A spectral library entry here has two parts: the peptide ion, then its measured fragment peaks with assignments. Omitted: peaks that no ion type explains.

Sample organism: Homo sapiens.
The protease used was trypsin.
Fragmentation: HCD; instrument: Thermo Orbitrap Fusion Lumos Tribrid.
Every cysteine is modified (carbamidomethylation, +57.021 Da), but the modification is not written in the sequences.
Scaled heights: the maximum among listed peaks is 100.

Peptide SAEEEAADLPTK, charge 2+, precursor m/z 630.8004
102.055, 40 [imm E]
129.102, 38 [y(1)-H2O]
130.086, 15 [y(1)-NH3]
131.081, 77 [a(2)]
147.112, 38 [y(1)]
159.076, 50 [b(2)]
248.158, 14 [y(2)]
258.109, 19 [int. AAD]
272.124, 15 [int. EAA]
345.213, 100 [y(3)]
458.298, 35 [y(4)]
573.325, 14 [y(5)]
715.395, 20 [y(7)]
844.435, 26 [y(8)]
Reliability: 0.99

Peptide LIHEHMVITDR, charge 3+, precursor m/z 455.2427
102.055, 12 [imm E]
104.053, 22 [imm M]
110.071, 100 [imm H]
175.119, 97 [y(1)]
199.180, 46 [a(2)]
374.169, 14 [y(3)-NH3]
380.193, 13 [int. IHE]
386.157, 34 [int. HEH-H2O]
391.194, 39 [y(3)]
404.168, 14 [int. HEH]
493.278, 17 [b(4)]
504.278, 85 [y(4)]
569.278, 13 [y(9)^2+]
603.346, 70 [y(5)]
630.337, 23 [b(5)]
734.386, 45 [y(6)]
871.447, 33 [y(7)]
1000.490, 15 [y(8)]
Reliability: 0.99

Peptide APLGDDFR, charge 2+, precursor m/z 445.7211
86.096, 92 [imm L/I]
120.080, 50 [imm F]
141.102, 41 [a(2)]
158.092, 11 [y(1)-NH3]
169.097, 18 [b(2)]
175.118, 33 [y(1)]
288.082, 5 [int. GDD]
305.161, 7 [y(2)-NH3]
322.187, 100 [y(2)]
437.215, 13 [y(3)]
609.261, 42 [y(5)]
722.346, 24 [y(6)]
Reliability: 0.98